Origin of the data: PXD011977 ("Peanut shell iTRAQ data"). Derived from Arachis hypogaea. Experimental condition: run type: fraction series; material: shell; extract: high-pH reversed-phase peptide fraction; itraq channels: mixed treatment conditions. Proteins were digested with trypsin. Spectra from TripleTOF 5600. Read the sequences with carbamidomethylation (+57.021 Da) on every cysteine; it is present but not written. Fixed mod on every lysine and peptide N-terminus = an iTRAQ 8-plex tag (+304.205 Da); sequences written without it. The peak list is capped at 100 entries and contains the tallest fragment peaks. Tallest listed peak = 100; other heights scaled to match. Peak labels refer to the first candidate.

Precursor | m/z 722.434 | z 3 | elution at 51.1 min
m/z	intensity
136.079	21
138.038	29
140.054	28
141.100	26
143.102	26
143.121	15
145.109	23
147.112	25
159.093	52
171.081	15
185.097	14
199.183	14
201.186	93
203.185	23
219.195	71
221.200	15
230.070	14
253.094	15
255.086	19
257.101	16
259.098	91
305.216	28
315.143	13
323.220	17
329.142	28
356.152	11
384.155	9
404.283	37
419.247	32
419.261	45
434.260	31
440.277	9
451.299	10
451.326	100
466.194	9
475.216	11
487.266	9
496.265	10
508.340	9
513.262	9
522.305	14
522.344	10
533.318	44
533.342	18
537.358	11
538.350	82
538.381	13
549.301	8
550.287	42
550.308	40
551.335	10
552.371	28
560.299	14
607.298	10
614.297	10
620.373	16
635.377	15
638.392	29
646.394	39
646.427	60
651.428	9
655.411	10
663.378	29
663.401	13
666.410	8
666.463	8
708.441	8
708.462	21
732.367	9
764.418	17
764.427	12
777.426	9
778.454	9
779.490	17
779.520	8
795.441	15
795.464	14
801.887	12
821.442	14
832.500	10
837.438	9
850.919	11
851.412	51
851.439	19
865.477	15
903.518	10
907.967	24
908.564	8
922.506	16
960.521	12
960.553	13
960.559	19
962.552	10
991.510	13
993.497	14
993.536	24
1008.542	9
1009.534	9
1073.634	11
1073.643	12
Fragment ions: y1 451.326; y2 552.371; y3 666.410; y4 795.441; b1 434.260; b2 533.318; b4 832.500; b5 960.553; b6 1073.634; y4-H2O 777.426; imm W 159.093; whole tag 305.216
Ranked matches:
* EVLWQIALLENTK (high)
Modified residues: only the fixed ones | Molecular formula: C86[13C]14H165N23[15N]2O27 | Theoretical neutral mass: 2164.2717 Da | Bonds covered: 9 of 12 | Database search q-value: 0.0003